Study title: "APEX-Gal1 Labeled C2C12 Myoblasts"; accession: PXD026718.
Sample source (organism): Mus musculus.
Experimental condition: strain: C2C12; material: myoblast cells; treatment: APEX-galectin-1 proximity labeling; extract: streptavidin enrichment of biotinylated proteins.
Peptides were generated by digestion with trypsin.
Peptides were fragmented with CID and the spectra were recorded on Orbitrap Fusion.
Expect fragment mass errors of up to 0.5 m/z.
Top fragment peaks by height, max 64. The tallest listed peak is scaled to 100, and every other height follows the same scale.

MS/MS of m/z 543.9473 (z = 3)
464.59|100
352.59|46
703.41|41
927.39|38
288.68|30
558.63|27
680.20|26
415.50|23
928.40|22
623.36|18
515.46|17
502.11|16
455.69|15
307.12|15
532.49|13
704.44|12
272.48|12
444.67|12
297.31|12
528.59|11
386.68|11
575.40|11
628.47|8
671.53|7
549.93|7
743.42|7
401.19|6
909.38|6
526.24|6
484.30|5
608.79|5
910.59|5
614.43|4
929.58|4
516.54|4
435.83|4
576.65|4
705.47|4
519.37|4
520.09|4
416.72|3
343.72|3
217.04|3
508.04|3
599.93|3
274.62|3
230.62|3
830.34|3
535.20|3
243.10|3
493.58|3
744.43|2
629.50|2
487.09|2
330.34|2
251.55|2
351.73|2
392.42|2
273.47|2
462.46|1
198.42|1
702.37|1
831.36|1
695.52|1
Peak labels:
- y2, 272.48
- b4(2+), 352.59
- b2, 415.50
- b6(2+), 444.67
- y8(2+), 464.59
- b7(2+), 502.11
- y4, 515.46
- y4+i, 516.54
- y9(2+), 528.59
- b8(2+), 558.63
- b3, 575.40
- y5, 628.47
- y5+i, 629.50
- b10(2+), 680.20
- b4, 703.41
- b4+i, 704.44
- y6, 743.42
- y6+i, 744.43
- y8, 927.39
- y8+i, 928.40
Possible peptides:
#1 K[+229.1629]GC[+57.0215]QPSDIENPR: 90%
Modifications: a TMT 6/10/11-plex tag on K1 and carbamidomethylation on C3
Molecular formula: C64[13C]4H113N20[15N]O23S
Calculated monoisotopic mass: 1628.8143 Da
Precursor mass error: +3.5 ppm
Intensity explained: 65%
Cleavages seen: 7 of 11
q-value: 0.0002
Protein match: Integrin beta-1 (Itgb1, P09055)
Position in protein: 73-84
Organism: Mus musculus
Neutral mass: 1628.820 Da
Residues the ladder does not order: K1-G2, P5-S6, E9-N10, P11-R12